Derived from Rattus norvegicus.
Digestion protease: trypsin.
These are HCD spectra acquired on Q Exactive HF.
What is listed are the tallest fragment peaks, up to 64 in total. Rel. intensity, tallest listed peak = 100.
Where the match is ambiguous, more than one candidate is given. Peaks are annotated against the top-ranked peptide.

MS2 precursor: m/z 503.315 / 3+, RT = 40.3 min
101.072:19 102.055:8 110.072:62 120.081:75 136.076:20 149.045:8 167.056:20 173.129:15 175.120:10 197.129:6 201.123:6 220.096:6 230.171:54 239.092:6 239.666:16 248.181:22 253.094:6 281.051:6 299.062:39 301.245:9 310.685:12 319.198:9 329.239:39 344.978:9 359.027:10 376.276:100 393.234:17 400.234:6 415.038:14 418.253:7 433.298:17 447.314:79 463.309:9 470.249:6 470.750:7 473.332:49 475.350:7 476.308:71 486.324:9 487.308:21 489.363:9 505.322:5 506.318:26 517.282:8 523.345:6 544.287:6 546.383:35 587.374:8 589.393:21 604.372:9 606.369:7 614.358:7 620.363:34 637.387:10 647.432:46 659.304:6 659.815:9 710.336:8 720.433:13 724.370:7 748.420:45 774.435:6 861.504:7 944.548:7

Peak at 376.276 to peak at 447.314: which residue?
The residue matching the gap of 71.038 is alanine (A), residue mass 71.037.

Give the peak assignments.
y1 +K[TMT6plex] 376.276
y2 +A 447.314
y3 +V 546.383
y4 +T 647.432
b1 +[TMT6plex]-Y 393.234
b2 +I 506.318
b3 +N 620.363
b4 +Q 748.420
b5 +L 861.504
b6-H2O 944.548
imm Q 101.072
imm Y 136.076
whole tag 230.171

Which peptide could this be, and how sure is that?
[TMT6plex]-YINQLTVAK[TMT6plex] (0.99)

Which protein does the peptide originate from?
Sorting nexin 25 (Snx25, A0A8I5ZS17), residues 389 to 397.